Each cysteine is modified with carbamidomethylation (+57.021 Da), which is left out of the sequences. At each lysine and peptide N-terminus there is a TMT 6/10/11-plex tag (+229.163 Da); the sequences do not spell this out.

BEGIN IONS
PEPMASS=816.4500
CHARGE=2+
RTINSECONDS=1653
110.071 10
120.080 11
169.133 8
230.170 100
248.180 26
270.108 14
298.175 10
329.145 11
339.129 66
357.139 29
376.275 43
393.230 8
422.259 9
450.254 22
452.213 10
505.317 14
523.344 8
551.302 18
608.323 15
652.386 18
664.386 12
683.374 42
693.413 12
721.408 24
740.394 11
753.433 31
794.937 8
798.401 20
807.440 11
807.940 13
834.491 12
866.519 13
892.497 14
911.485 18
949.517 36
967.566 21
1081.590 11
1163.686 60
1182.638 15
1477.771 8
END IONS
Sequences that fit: none found
Precursor neutral mass: 1630.885 Da

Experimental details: The sample under study is from Thermochaetoides thermophila. Conditions of this sample: strain: CGMCC 3.17990; material: mycelium; medium: CCM medium; time: 3 days growth; temperature: 30, 50 and 55 °C mixed in one TMT set; fraction: 14. The digesting enzyme was trypsin. The instrument in this experiment was Q Exactive Plus; ions were fragmented by HCD.